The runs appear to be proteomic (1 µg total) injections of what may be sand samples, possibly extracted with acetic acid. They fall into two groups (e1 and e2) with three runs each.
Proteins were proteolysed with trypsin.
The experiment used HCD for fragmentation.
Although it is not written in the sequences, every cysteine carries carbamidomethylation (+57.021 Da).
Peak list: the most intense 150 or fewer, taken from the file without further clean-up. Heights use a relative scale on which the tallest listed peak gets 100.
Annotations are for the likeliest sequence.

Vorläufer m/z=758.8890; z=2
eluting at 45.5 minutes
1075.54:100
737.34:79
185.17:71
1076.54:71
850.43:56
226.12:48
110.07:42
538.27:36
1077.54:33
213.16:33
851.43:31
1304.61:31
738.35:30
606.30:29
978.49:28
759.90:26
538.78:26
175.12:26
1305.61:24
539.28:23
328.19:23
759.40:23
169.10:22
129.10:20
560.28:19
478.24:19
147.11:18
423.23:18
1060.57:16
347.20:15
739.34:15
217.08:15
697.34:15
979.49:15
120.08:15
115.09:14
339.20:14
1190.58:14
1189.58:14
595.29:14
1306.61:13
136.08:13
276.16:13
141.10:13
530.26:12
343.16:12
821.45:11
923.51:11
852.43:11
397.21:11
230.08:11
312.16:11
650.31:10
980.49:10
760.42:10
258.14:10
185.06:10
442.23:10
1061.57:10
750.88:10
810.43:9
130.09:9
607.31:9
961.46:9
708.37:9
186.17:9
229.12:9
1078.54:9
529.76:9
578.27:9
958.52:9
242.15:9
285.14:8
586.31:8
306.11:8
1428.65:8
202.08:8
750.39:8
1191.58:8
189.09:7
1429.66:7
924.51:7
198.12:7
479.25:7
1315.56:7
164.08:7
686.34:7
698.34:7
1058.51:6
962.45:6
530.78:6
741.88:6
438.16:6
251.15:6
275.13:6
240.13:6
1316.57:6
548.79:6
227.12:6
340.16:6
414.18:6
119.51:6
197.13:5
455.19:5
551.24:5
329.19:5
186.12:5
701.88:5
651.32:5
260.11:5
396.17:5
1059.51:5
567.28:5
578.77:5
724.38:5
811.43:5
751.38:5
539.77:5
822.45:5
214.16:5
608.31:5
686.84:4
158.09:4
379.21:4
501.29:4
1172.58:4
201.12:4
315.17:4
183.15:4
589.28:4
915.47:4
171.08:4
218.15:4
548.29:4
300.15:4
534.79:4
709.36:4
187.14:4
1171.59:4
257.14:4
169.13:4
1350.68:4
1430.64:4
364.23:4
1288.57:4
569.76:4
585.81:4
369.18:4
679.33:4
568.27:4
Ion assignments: y1 +R 175.12, y3 +AT 347.20, y4 +M 478.24, y5 +Q 606.30, y6 +M 737.34, y6 2+ 369.18, y7 +I 850.43, y8 +Q 978.49, y9 +P 1075.54, y9 2+ 538.27, y10 +N 1189.58, y11 +D 1304.61, b2 +VL 213.16, b3 +D 328.19, b4 +N 442.23, y1-NH3 158.09, y5-NH3 589.28, y8-NH3 961.46, y9-NH3 1058.51, y9-NH3 2+ 529.76, b6-NH3 650.31, a2 185.17, int PQ-CO 198.12, int LD-CO 201.12, int DN-CO 202.08, int PQ 226.12, int LD 229.12, int DN 230.08, int QI 242.15, int MQ 260.11, int PQI 339.20, int NPQ 340.16, int LDN 343.16, int DNPQ 455.19, a2 iso1 186.17, b2 iso1 214.16, int PQ iso1 227.12, b3 iso1 329.19, y4 iso1 479.25, y9-NH3 2+ iso1 530.26, y9 2+ iso1 538.78, y9 2+ iso2 539.28, y5 iso1 607.31, y5 iso2 608.31, y6 iso1 738.35, y7 iso1 851.43, y7 iso2 852.43, y8-NH3 iso1 962.45, y8 iso1 979.49, y8 iso2 980.49, y9-NH3 iso1 1059.51, y9 iso1 1076.54, y9 iso2 1077.54, y9 iso3 1078.54, y10 iso1 1190.58, y10 iso2 1191.58, y11 iso1 1305.61, y11 iso2 1306.61
Putative peptide: VLDNPQIMQMATR
Confidence: 0.99
Alternatives: none
Elemental formula: C63H109N19O20S2; Mass error: +6.4 ppm; Backbone bonds with an ion: 10 of 12; Precursor neutral mass: 1515.763 Da